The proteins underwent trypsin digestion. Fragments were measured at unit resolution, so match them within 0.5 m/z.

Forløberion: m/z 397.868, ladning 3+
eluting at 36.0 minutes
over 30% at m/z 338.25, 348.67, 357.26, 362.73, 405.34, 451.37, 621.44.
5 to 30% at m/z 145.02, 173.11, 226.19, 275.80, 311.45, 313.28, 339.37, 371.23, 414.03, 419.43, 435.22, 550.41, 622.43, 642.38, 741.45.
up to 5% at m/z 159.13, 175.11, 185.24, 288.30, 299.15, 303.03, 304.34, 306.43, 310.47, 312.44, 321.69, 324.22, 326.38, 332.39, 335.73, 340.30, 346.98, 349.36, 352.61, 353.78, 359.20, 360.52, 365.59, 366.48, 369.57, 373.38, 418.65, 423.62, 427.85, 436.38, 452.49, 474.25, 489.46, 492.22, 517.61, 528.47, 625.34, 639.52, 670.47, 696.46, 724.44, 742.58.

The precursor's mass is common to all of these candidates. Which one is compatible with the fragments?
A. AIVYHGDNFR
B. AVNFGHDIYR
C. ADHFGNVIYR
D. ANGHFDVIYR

C, peptide ADHFGNVIYR.

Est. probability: 0.98
Peak assignments:
ion	m/z
a2	159.13
y1	175.11
y3²⁺	226.19
b6²⁺	321.69
b3	324.22
y2	338.25
b7²⁺	371.23
b8²⁺	427.85
y3	451.37
y3+i	452.49
y4	550.41
b6	642.38
b7	741.45
b7+i	742.58